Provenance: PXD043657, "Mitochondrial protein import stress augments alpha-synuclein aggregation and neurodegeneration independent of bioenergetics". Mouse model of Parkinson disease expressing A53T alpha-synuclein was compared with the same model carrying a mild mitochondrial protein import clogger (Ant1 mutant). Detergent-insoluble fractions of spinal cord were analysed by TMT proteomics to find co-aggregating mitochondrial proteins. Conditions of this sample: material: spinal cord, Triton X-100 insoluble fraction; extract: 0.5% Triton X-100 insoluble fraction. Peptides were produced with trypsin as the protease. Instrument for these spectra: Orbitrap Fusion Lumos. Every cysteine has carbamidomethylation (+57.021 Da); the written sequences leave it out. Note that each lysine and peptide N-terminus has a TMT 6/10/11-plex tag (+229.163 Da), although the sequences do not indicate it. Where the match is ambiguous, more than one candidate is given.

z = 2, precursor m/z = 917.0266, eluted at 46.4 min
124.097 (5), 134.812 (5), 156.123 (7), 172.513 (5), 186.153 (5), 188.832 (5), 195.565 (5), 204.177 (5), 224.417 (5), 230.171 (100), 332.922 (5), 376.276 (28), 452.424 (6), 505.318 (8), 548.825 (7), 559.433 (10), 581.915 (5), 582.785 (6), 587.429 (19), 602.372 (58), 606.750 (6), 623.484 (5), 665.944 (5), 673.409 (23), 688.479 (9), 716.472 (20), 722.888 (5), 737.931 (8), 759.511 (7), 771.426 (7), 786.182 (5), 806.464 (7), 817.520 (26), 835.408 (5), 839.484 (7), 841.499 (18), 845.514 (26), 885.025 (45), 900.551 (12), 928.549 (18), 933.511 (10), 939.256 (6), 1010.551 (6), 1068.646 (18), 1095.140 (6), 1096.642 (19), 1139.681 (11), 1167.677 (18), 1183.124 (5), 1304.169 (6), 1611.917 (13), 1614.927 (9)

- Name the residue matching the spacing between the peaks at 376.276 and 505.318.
  The interval measures 129.042 and matches glutamate (E), residue mass 129.043.

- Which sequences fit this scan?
  KEEM[Oxidation]PAAPEK (0.99)

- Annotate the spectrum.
  - y1, 376.276
- y2, 505.318
- y3, 602.372
- y4, 673.409
- y6, 841.499
- b1, 587.429
- b2, 716.472
- b3, 845.514
- b4-64, 928.549
- b6-64, 1096.642
- b7-64, 1167.677
- a1, 559.433
- a2, 688.479
- a3, 817.520
- p-64^2, 885.025
- intact tag, 230.171

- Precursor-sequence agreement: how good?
  The error is +3.5 ppm, given a calculated m/z of 917.0234.

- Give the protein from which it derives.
  Neurofilament heavy polypeptide (Nefh, P19246), residues 1011 to 1020.

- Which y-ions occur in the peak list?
  y1, y2, y3, y4 and y6.

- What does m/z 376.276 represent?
  The signal at m/z 376.276 corresponds to y1, namely the last residue (K), charge 1+.